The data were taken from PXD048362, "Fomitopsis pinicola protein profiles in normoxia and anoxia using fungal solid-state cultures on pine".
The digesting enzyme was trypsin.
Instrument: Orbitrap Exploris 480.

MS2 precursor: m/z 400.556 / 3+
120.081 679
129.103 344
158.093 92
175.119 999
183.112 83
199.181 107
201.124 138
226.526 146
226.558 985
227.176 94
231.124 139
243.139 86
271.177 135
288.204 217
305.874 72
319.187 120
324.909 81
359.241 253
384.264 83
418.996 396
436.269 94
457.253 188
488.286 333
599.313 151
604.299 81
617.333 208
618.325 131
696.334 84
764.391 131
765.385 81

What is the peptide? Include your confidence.
- AKHVFEEALR	99%

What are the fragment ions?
{"120.081": "F immonium", "158.093": "y1-NH3", "175.119": "y1", "183.112": "b2-NH3", "271.177": "y2-NH3", "288.204": "y2", "319.187": "b3-H2O", "359.241": "y3", "436.269": "b4", "488.286": "y4", "599.313": "y5-H2O", "617.333": "y5", "764.391": "y6"}

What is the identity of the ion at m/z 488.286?
Ion: y4. m/z: 488.286. Corresponds to the last 4 residues (EALR), charge 1+.